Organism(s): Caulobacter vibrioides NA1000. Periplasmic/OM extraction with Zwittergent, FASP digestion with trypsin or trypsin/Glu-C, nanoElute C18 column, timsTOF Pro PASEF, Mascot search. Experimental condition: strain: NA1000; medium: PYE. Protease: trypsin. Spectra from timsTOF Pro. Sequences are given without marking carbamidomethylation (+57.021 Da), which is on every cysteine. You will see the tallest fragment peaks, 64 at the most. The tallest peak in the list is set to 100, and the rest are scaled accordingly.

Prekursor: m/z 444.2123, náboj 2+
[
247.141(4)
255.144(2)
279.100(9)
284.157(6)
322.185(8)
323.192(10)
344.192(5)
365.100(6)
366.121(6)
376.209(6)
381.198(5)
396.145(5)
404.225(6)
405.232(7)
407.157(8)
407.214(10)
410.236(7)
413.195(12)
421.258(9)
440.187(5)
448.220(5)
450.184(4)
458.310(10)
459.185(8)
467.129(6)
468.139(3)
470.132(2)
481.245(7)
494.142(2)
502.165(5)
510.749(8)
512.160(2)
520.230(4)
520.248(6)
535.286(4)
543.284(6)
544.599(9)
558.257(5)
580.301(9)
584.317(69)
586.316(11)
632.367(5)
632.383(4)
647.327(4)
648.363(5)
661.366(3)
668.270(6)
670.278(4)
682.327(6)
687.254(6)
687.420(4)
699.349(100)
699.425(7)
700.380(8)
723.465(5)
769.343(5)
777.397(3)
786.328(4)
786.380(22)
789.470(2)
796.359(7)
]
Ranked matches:
* TSDYVFR 99%
Mods: none; Formula: C40H58N10O13; Monoisotopic mass: 886.4185 Da; Intensity explained: 43%; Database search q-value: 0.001; From protein: Porin (CCNA_02741, A0A0H3CBE4); Precursor neutral mass: 886.410 Da
Peak labels: int. DY 279.100, y2 322.185, y3-NH3 404.225, y3 421.258, y4 584.317, y5-NH3 682.327, y5 699.349, y6 786.380